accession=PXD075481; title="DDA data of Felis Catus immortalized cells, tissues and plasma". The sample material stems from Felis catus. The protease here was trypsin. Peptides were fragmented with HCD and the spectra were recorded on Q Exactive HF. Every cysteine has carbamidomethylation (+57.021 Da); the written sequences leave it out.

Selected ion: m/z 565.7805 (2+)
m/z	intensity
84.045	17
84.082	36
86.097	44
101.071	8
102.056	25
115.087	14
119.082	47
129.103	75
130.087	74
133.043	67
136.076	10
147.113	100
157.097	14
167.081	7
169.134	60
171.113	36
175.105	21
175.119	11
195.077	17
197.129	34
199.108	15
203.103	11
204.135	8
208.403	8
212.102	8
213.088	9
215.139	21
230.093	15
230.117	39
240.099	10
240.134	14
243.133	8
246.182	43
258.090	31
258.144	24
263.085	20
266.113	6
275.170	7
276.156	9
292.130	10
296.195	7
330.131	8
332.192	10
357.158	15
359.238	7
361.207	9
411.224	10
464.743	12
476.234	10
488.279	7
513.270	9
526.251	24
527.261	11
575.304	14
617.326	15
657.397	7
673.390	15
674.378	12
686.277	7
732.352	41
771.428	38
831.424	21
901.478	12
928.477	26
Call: TTPVDEEALR
Certainty: strong, 90%
PTMs: none
Formula: C47H79N13O19
Intensity explained: 19%
Protein: Angiotensinogen (AGT, A0ABI7XUA2)
Precursor neutral mass: 1129.546 Da
Residues whose order the peaks leave open: A8-L9
Peak annotations: 84.045 E-H2O immonium, 86.097 L/I immonium, 102.056 E immonium, 175.105 a2, 175.119 y1, 203.103 b2, 359.238 y3, 464.743 y8(2+), 488.279 y4, 617.326 y5, 732.352 y6, 831.424 y7, 928.477 y8
Looks chimeric with: TPCPVVDDVK/2 at m/z 565.28, with 147.113 y1, 199.108 b2, 246.182 y2, 361.207 y3, 476.234 y4, 575.304 y5, 771.428 y7